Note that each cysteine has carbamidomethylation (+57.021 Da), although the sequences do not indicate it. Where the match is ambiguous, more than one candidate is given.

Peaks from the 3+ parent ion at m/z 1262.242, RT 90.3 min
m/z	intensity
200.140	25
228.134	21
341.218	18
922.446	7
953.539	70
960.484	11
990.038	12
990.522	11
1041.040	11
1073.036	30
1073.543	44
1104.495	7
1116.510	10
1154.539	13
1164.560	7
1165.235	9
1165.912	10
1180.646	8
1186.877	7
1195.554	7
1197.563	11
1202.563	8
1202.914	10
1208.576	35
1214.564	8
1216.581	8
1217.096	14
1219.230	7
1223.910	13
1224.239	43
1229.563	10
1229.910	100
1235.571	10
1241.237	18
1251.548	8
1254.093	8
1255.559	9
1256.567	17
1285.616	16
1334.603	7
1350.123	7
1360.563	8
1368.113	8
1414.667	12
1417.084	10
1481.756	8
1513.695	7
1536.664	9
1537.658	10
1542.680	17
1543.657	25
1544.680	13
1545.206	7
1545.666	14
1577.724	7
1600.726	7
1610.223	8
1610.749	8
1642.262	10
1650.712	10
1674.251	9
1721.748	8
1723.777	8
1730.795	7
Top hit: NLLEENFEEHSMS(+79.97)PER(+6.02)EM(+15.99)GNENIPSTVSTISR(+6.02)
Chance of being right: 0.65
Lower-ranked matches: NLLEENFEEHS(+79.97)MSPER(+6.02)EM(+15.99)GNENIPSTVSTISR(+6.02) 0.25
Localization is not certain.
Taxon: Homo sapiens; Neutral mass: 3783.704 Da
Peak assignments, taking the likeliest candidate:
ion	m/z
y9	953.539
y19²⁺	1073.036
b2 +NL	228.134
b3 +L	341.218
b10	1255.559
y19-CH4SO²⁺	1041.040
y22-H3PO4²⁺	1216.581
a2	200.140
p-NH3³⁺	1256.567
y19²⁺+i	1073.543

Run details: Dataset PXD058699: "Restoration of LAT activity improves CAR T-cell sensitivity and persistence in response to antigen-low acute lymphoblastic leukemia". The origin of the sample is Homo sapiens. Sample details: strain: Jurkat (CD22BBz CAR clone) co-incubated with NALM6; material: cells; time: 15 min co-incubation; extract: phosphopeptides (TiO2 and Fe-NTA enrichment); fraction: high pH fraction 11. The proteins underwent trypsin digestion. Acquisition details: instrument Q Exactive HF-X, fragmentation HCD.